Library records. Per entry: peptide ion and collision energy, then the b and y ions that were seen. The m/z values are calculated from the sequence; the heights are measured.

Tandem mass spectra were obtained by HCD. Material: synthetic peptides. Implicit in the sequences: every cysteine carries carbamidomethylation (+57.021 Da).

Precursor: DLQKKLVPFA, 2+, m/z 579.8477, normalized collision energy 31
  229.118=150 (b2)
  237.123=140 (y2)
  334.176=999 (y3)
  357.177=80 (b3)
  413.263=30 (b7++)
  433.245=70 (y4)
  461.790=50 (b8++)
  465.792=50 (y8++)
  485.272=30 (b4)
  522.334=90 (y9++)
  535.324=120 (b9++)
  613.367=70 (b5)
  674.424=60 (y6)
  726.451=140 (b6)
  802.519=100 (y7)
  825.519=619 (b7)
  930.577=50 (y8)

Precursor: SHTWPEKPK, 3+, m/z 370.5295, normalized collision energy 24
  147.113=110 (y1)
  225.098=579 (b2)
  244.166=519 (y2)
  256.616=130 (b4++)
  299.682=639 (y5++)
  305.143=30 (b5++)
  326.146=380 (b3)
  372.261=270 (y3)
  392.721=40 (y6++)
  433.711=40 (b7++)
  443.245=90 (y7++)
  482.238=100 (b8++)
  501.303=430 (y4)
  511.775=100 (y8++)
  512.225=290 (b4)
  598.356=999 (y5)

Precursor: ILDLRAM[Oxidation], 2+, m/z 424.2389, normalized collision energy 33
  166.053=10 (y1)
  227.175=90 (b2)
  237.090=40 (y2)
  342.202=30 (b3)
  393.191=40 (y3)
  506.276=589 (y4)
  611.388=10 (b5)
  621.302=999 (y5)
  734.387=420 (y6)

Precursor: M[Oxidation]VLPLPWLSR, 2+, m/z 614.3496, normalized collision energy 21
  247.111=330 (b2)
  262.151=20 (y2)
  360.195=709 (b3)
  434.756=40 (y7++)
  457.248=10 (b4)
  491.298=120 (y8++)
  570.332=70 (b5)
  658.367=130 (y5)
  771.451=10 (y6)
  868.504=999 (y7)
  981.588=210 (y8)

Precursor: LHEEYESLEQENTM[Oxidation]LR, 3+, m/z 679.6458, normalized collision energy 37
  175.119=460 (y1)
  251.150=999 (b2)
  268.647=20 (y4++)
  288.203=380 (y2)
  380.193=729 (b3)
  401.174=30 (b6++)
  435.238=210 (y3)
  444.690=70 (b7++)
  501.232=40 (b8++)
  509.235=689 (b4)
  536.286=300 (y4)
  650.329=589 (y5)
  672.299=589 (b5)
  751.326=40 (b12++)
  779.372=490 (y6)
  801.341=509 (b6)
  888.373=649 (b7)
  907.430=380 (y7)
  1001.457=300 (b8)
  1036.473=140 (y8)
  1130.500=110 (b9)

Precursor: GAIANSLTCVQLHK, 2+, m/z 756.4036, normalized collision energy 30
  129.066=20 (b2)
  147.113=220 (y1)
  242.150=849 (b3)
  284.172=290 (y2)
  313.187=240 (b4)
  397.256=200 (y3)
  427.230=60 (b5)
  443.234=20 (y7++)
  514.262=60 (b6)
  525.314=210 (y4)
  543.292=110 (y9++)
  600.314=210 (y10++)
  624.383=140 (y5)
  635.832=260 (y11++)
  692.374=110 (y12++)
  728.394=20 (b8)
  784.413=370 (y6)
  885.461=999 (y7)
  998.545=480 (y8)
  1085.577=619 (y9)
  1199.620=639 (y10)
  1270.657=400 (y11)